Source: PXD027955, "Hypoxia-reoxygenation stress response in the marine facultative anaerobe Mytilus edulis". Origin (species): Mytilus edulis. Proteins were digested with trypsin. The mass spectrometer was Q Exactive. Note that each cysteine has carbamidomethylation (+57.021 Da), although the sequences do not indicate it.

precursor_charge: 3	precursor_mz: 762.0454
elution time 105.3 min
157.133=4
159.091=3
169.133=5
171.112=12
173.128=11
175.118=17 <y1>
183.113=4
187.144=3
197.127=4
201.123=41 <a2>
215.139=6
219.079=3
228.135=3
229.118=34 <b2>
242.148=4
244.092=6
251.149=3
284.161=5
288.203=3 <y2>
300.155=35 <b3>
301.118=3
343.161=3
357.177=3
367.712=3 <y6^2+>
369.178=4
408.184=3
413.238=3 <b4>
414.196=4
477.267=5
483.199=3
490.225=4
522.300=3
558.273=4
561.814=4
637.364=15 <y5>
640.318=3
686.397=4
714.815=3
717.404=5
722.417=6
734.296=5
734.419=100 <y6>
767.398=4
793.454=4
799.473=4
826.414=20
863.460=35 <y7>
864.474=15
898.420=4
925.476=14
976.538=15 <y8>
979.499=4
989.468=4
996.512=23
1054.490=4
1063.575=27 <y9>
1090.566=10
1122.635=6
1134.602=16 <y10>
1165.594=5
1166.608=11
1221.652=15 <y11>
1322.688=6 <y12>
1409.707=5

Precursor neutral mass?
Using (m/z − 1.00728) × 3, the mass is 2283.114 Da.

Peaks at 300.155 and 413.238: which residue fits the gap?
A residue mass of 113.084, that of leucine or isoleucine (L/I), matches the observed gap of 113.083.

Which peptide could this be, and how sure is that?
- DIALSSGSACTSASLEPSYVLR, near certain, 99%